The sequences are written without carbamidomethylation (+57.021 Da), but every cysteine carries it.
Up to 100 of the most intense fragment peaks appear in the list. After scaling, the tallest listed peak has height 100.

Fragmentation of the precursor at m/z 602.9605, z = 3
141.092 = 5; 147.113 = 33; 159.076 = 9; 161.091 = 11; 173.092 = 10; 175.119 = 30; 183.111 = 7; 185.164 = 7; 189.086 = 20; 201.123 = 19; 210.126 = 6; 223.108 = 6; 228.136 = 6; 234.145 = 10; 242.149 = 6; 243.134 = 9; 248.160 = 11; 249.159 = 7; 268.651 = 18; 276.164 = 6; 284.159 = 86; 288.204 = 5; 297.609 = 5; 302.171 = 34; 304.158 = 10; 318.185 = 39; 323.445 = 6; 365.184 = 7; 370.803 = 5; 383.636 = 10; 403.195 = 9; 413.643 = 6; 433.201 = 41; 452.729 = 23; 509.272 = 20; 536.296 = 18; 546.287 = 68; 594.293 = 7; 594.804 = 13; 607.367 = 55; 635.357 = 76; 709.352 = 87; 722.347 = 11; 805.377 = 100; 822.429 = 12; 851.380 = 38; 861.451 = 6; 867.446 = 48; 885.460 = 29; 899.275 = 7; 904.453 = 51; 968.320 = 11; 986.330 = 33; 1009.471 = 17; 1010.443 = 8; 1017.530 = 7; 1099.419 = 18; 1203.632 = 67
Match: HRELVYSAEDLEMSK
Posterior probability: 99%
Calculated monoisotopic mass: 1805.8618 Da
Share of listed intensity explained: 29%
Cleavages seen: 9 of 14
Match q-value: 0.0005
From protein: SWI/SNF Subunit INI1 DNA binding domain-containing protein (snfc-5, Q21831)
Observed mass: 1805.860 Da
Interpreted peaks: 635.357 is b_5; 607.367 is a_5; 867.446 is b_7-H2O; 318.185 is b_5^2; 851.380 is y_7; 147.113 is y_1; 885.460 is b_7; 268.651 is b_4^2; 536.296 is b_4; 722.347 is y_6; 234.145 is y_2; 304.158 is y_5^2; 365.184 is y_3

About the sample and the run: The specimen is from Caenorhabditis elegans. The enzyme used for digestion was trypsin. The data come from Q Exactive. Multiply charged fragments may be listed at their singly charged m/z, since the data were charge-deconvoluted.